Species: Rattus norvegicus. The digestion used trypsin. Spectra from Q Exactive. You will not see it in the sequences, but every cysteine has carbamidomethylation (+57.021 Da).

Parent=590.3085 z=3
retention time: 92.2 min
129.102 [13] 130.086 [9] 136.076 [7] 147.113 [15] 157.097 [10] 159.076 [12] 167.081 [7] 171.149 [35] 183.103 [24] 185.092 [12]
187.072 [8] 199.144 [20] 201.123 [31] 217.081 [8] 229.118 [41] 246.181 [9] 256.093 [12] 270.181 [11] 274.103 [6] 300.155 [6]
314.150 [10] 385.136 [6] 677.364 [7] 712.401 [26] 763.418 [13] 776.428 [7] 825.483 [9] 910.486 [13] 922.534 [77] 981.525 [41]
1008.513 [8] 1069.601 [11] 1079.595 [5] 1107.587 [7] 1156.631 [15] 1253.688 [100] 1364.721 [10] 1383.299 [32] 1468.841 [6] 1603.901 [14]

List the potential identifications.
IDASEPSFPLHESIVK [99%]

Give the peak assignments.
- 147.113: y1
- 246.181: y2
- 712.401: y6
- 825.483: y7
- 922.534: y8
- 1069.601: y9
- 1156.631: y10
- 1253.688: y11
- 229.118: b2
- 300.155: b3
- 129.102: y1-H2O
- 130.086: y1-NH3
- 1364.721: y12-H2O
- 201.123: a2
- 157.097: internal-PS-CO
- 159.076: internal-AS
- 167.081: internal-PS-H2O
- 185.092: internal-PS
- 187.072: internal-DA
- 217.081: internal-SE
- 256.093: internal-DAS-H2O
- 274.103: internal-DAS
- 677.364: internal-PLHESI
Likely co-fragmented peptide: VVAFSSVTELK/2 at m/z 590.33, with b2 199.144, b3 270.181, y7 763.418, y8 910.486, y9 981.525